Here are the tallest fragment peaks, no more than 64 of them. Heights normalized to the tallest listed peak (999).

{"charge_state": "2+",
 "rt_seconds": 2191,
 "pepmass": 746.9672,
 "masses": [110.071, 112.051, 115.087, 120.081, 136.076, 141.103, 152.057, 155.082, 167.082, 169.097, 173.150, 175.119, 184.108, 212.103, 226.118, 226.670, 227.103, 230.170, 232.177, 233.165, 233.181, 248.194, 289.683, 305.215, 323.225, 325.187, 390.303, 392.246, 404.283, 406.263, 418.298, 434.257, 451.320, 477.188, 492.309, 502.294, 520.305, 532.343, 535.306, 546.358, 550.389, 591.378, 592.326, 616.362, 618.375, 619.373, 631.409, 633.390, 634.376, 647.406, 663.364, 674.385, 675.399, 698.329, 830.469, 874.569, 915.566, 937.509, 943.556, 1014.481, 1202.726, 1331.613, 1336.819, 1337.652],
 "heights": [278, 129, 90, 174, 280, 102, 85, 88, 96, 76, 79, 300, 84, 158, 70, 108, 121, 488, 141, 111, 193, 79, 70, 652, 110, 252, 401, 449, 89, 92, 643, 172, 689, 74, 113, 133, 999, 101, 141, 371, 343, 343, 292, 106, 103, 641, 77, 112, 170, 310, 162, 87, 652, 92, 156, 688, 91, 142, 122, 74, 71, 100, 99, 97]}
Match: (tmtpro)-SQVPNIVK(tmtpro)
Assignment confidence: 99%
Calculated mass: 1491.9270 Da | Backbone bonds with an ion: 6 of 7 | Protein match: Cullin-associated NEDD8-dissociated protein 1 (CAND1, Q86VP6) | Location: 430-437 | Cleavage: one end was not made by the enzyme | Order not fixed by the main ion series: P4-N5
Labelled peaks: b2 at 520.31, y1 at 451.32, y5 at 874.57, intact tag at 305.22, b3 at 619.37, b1 at 392.25, y2 at 550.39, a3 at 591.38, internal-QVP at 325.19, b5 at 830.47, b2-H2O at 502.29, b6 at 943.56, a2 at 492.31

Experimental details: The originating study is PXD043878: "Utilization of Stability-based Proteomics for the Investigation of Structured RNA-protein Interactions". Organism(s): Homo sapiens. Proteolytic enzyme: trypsin. These are HCD spectra acquired on Orbitrap Exploris 480.